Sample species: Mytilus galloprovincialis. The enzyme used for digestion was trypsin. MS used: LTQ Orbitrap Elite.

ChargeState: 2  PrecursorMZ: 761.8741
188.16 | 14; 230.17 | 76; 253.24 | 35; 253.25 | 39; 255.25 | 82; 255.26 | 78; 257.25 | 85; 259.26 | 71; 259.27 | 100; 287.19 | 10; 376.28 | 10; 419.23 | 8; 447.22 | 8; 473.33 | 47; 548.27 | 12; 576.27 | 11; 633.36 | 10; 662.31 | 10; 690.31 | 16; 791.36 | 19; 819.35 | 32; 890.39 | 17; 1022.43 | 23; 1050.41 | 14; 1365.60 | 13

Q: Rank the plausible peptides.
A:
* [TMT6plex]-GC[Carbamidomethyl]ENEAC[Carbamidomethyl]PK[TMT6plex], probability 0.99

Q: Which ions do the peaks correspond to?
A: tag ion (230.17) | b1 (287.19) | y1 (376.28) | a2 (419.23) | b2 (447.22) | y2 (473.33) | a3 (548.27) | b3 (576.27) | y3 (633.36) | a4 (662.31) | b4 (690.31) | a5 (791.36) | b5 (819.35) | b6 (890.39) | a7 (1022.43) | b7 (1050.41)

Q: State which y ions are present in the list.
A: y1, y2 and y3.